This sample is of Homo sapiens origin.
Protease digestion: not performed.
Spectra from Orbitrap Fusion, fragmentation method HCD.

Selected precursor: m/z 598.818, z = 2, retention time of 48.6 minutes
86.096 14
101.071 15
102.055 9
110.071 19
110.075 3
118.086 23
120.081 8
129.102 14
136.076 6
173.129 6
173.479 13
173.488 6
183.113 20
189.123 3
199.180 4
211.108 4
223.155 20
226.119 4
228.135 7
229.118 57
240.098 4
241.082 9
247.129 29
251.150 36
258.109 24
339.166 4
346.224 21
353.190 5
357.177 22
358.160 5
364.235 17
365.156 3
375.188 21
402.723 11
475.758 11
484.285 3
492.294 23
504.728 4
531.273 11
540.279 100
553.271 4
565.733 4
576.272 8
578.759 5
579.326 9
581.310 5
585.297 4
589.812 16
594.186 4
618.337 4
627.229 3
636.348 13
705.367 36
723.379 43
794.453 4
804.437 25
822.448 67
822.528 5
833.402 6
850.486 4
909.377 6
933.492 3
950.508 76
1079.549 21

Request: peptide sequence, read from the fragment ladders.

The precursor at m/z 598.818, charge 2+, has a neutral mass of 1195.621 Da.

y ions in order from the C-terminus, measured from water plus a proton (19.018):
y1 118.086: +99.068 = V
y2 247.129: +129.043 = E
y3 375.188: +128.059 = Q
y? 833.402: +458.214 = residues left unassigned
Step from the final y ion to the whole peptide (MH+): 363.23 = residues left unassigned

b-ion series, N-terminus onward, starting at 1.007 (a proton):
b2 251.150: +250.143 = a gap, perhaps H + L/I
b3 364.235: +113.085 = L/I
b4 492.294: +128.059 = Q
b5 579.326: +87.032 = S
b6 636.348: +57.022 = G
b7 723.379: +87.031 = S
b8 822.448: +99.069 = V
b9 950.508: +128.060 = Q
b10 1079.549: +129.041 = E
Final b -> MH+ less water: 99.07 = V

So far the sequence reads [250.143 Da]LQSGSVQEV, with masses in place of the unread parts. Each L may be isoleucine.

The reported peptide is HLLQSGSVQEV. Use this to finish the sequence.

Gap 250.143 -> HL (250.143)
Total: 1195.620 Da calculated, 1195.621 Da from the precursor.

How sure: 99%
Annotation:
y1 118.086
y2 247.129
y3 375.188
y8 833.402
b2 251.150
b3 364.235
b4 492.294
b5 579.326
b6 636.348
b7 723.379
b8 822.448
b9 950.508
b9++ 475.758
b10 1079.549
b10++ 540.279
y2-H2O 229.118
y3-H2O 357.177
y3-NH3 358.160
b3-H2O 346.224
b6-H2O 618.337
b7-H2O 705.367
b7-H2O++ 353.190
b8-H2O 804.437
b8-H2O++ 402.723
b10-H2O++ 531.273
a2 223.155
a8 794.453
p-H2O++ 589.812
int VQ 228.135
int QE-H2O 240.098
int QE 258.109
immonium L/I 86.096
immonium Q 101.071
immonium E 102.055
immonium H 110.071